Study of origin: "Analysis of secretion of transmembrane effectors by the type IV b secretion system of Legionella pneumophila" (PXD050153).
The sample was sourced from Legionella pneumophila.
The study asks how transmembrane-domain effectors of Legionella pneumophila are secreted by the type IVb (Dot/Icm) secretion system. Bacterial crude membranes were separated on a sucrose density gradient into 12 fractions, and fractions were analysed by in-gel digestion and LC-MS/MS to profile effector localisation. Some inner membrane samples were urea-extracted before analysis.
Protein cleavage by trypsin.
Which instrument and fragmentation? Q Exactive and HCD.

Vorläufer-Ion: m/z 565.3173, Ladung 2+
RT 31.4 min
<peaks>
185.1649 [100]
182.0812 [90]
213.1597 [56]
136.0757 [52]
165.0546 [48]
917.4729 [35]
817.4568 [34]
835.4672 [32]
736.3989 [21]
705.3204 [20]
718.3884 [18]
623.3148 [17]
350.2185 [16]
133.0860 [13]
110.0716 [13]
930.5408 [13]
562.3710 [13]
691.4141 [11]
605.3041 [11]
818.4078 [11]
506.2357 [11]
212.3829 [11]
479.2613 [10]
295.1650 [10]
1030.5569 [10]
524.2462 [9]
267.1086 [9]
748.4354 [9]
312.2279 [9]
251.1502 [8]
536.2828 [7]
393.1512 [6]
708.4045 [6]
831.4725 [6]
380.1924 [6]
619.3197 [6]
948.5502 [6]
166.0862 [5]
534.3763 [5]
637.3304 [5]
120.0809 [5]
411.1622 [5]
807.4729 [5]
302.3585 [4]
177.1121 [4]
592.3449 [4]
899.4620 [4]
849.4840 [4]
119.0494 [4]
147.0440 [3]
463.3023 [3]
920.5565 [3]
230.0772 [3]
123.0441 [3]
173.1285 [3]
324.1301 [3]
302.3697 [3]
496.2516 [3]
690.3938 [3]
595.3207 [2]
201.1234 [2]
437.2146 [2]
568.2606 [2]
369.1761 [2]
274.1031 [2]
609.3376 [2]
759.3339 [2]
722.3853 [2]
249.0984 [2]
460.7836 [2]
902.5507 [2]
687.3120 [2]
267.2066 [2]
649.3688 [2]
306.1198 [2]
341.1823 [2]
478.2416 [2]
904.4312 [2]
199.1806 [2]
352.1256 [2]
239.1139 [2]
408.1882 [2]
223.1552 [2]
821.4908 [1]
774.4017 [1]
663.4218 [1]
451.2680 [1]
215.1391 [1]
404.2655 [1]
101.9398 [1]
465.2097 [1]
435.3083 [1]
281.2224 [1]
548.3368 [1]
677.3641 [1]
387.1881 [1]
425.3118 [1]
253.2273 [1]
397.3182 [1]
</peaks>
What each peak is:
m/z 185.1649: a2+
m/z 182.0812: y1+
m/z 213.1597: b2+
m/z 136.0757: Imm-Y
m/z 917.4729: y8+
m/z 817.4568: b8-H2O+
m/z 835.4672: b8+
m/z 705.3204: y6+
m/z 350.2185: internal-VLH
m/z 110.0716: Imm-H
m/z 930.5408: b9-H2O+
m/z 562.3710: b5+
m/z 691.4141: b6+
m/z 818.4078: y7+
m/z 479.2613: internal-VLHE
m/z 295.1650: y2+
m/z 1030.5569: y9+
m/z 267.1086: internal-HE
m/z 748.4354: b7+
m/z 312.2279: b3+
m/z 251.1502: internal-LH
m/z 380.1924: internal-LHE
m/z 948.5502: b9+
m/z 534.3763: a5+
m/z 411.1622: internal-HEGS
m/z 807.4729: a8+
m/z 899.4620: y8-H2O+
m/z 463.3023: internal-LVLH
m/z 920.5565: a9+
m/z 173.1285: internal-SL-CO
m/z 324.1301: internal-HEG
m/z 201.1234: internal-SL
m/z 437.2146: internal-LHEG
m/z 568.2606: y5+
m/z 274.1031: internal-EGS
m/z 249.0984: internal-HE-H2O
m/z 687.3120: y6-H2O+
m/z 306.1198: internal-HEG-H2O
m/z 239.1139: internal-HE-CO
m/z 223.1552: internal-LH-CO
m/z 663.4218: a6+
m/z 387.1881: internal-EGSL
m/z 425.3118: b4+
m/z 397.3182: a4+
Putative peptide: VLVLHEGSLY, probability 0.99
Elemental formula: C53H84N12O15
Calculated mass: 1128.6179 Da
Precursor error: +1.9 ppm
Explained intensity: 69%
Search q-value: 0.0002
Protein: Lipoprotein-releasing system ATP-binding protein LolD (lolD, Q5ZT78)
Residues: 215-224
Organism: Legionella pneumophila
Observed mass: 1128.620 Da
Residues whose order the peaks leave open: none